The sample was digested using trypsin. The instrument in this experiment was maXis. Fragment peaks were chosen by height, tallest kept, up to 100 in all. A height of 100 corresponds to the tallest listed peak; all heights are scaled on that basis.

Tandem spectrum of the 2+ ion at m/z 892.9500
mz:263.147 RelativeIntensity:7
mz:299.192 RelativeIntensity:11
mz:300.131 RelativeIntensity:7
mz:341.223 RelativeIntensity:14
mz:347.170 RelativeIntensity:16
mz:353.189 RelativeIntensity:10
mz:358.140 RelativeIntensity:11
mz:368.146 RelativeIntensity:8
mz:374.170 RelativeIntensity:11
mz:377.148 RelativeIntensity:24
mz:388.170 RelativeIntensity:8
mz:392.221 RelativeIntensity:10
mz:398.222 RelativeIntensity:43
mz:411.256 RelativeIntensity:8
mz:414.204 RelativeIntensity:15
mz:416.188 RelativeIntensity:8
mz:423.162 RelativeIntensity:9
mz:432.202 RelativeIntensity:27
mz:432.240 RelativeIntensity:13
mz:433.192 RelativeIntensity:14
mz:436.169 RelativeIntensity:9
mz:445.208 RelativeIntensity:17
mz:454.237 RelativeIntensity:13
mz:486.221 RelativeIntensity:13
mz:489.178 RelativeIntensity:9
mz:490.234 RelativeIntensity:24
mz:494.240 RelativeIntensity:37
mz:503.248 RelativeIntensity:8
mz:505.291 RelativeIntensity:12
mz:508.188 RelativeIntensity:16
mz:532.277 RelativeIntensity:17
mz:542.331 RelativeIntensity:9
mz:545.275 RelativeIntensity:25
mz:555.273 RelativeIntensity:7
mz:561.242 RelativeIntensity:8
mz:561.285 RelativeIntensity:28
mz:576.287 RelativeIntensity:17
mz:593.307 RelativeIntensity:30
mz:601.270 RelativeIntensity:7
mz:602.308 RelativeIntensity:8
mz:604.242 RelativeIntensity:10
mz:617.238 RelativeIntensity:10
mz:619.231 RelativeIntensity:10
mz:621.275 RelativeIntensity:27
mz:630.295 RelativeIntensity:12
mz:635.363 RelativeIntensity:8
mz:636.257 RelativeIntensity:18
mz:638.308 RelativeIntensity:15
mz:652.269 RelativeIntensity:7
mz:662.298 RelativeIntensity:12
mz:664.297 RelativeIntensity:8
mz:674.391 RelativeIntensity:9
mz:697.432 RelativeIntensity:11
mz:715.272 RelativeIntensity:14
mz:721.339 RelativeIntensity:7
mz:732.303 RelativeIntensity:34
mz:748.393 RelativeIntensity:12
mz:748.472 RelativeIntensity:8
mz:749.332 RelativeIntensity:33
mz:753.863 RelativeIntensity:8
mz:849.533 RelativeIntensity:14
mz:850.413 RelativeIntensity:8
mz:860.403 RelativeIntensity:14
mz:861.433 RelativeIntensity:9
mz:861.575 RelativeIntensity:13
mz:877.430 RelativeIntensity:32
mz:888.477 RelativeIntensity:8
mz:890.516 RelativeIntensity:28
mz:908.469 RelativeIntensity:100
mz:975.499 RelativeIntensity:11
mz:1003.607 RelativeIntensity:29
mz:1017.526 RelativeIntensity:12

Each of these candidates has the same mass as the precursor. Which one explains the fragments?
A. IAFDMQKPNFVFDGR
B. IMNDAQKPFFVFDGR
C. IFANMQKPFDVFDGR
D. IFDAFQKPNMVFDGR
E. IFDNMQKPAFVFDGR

Choose E, IFDNMQKPAFVFDGR. Matched b and y ions by option: 3 for A, 3 for B, 3 for C, 4 for D and 8 for E.

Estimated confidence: near certain
Assignments: 347.17 [y3]; 377.15 [int. FDN]; 489.18 [int. DNMQ]; 490.23 [b4]; 494.24 [y4]; 508.19 [int. FDNM]; 576.29 [y5-NH3]; 593.31 [y5]; 604.24 [b5-NH3]; 621.28 [b5]; 721.34 [a6]; 732.30 [b6-NH3]; 749.33 [b6]; 753.86 [y13-H2O++]; 860.40 [b7-NH3]; 877.43 [b7]; 908.47 [y8]